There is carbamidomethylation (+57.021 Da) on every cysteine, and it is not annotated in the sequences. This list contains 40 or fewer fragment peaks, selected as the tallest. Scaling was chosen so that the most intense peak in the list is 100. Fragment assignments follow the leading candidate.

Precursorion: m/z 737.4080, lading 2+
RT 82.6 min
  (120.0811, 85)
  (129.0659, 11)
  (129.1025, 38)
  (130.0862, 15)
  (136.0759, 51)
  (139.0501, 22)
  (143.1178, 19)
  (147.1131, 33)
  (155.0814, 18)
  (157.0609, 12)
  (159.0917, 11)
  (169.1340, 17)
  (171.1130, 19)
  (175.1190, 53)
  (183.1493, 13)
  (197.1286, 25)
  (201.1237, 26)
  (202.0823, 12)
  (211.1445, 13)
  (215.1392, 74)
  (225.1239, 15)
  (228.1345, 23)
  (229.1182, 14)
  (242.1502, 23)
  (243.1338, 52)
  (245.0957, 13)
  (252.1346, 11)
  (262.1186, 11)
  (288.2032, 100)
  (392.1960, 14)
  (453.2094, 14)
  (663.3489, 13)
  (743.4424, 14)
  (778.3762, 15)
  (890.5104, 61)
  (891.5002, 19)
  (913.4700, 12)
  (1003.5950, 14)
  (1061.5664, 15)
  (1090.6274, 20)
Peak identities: {"imm(F)": 120.0811, "a2": 129.0659, "b2-H2O": 139.0501, "int. GI-CO": 143.1178, "b2": 157.0609, "int. GI": 171.1130, "y1": 175.1190, "int. SI": 201.1237, "int. NS": 202.0823, "int. IN": 228.1345, "int. ID": 229.1182, "a3": 242.1502, "b3-H2O": 252.1346, "int. FN": 262.1186, "y2": 288.2032, "b5-H2O": 453.2094, "y6": 743.4424, "y7": 890.5104, "y8": 1003.5950, "y9": 1090.6274}
ID: [Acetyl]-GGINSIFNLIDIR 50%; alternatively anything else 50%
Precursor neutral mass: 1472.801 Da

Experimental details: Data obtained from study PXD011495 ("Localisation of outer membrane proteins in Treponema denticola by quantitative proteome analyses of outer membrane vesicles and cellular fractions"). Sample source (organism): Treponema denticola ATCC 35405. Proteolysis: trypsin. Fragmentation by HCD; spectra measured on Q Exactive.